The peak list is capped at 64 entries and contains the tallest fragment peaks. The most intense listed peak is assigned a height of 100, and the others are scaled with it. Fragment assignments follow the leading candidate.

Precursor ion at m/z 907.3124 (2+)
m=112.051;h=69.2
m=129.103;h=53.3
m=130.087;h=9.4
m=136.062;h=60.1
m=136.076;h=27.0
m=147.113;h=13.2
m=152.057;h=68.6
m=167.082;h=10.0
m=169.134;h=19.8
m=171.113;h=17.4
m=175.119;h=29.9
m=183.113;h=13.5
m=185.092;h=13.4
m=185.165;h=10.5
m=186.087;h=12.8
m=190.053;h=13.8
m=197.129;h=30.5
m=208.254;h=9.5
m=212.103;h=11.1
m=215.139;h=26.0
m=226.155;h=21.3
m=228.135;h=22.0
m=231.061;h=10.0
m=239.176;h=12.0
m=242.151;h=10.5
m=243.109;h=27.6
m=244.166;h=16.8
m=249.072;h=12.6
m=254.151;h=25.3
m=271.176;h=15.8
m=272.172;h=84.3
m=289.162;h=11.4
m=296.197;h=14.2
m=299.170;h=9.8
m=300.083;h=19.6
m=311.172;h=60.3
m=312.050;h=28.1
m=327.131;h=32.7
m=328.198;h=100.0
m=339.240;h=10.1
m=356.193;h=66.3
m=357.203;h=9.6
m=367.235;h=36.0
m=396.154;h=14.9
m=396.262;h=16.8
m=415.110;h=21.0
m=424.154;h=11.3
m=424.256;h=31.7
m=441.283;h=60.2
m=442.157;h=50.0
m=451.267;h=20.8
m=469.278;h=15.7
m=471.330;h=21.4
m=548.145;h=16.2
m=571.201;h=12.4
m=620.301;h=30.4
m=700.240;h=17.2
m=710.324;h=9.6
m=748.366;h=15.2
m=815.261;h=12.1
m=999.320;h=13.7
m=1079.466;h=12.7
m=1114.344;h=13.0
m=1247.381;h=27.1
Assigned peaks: 249.072 y2 +DD; 171.113 b2 +LG; 228.135 b3 +G; 299.170 b4 +A; 356.193 b5 +G; 469.278 b6 +L; 231.061 y2-H2O; 548.145 y5-H3PO4; 1247.381 y12-H3PO4; 451.267 b6-H2O; 271.176 a4; 328.198 a5; 441.283 a6
Assignment: LGGAGLPGGDDEEDS[+79.9663]DDD
Estimated confidence: high
Mods: phosphorylation on S15; Chemical formula: C67H101N18O39P; Calculated monoisotopic mass: 1812.6211 Da; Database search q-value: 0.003; Taxon: Neurospora crassa; Neutral mass: 1812.610 Da; Peptide ends: one end was not made by the enzyme; Order not fixed by the main ion series: L1-G2, P7-D16

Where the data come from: Sampled organism(s): Neurospora crassa. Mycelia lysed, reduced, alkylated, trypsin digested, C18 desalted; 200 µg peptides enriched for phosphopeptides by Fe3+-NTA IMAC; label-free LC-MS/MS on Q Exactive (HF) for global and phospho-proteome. Conditions of this sample: strain: FGSC 2489; genotype: wild type; medium: Vogel's salts, pre-grown on 2% sucrose; treatment: D-xylose; dose: 2 mM; time: 2 minute; extract: IMAC phosphopeptide enrichment. Protease used: trypsin.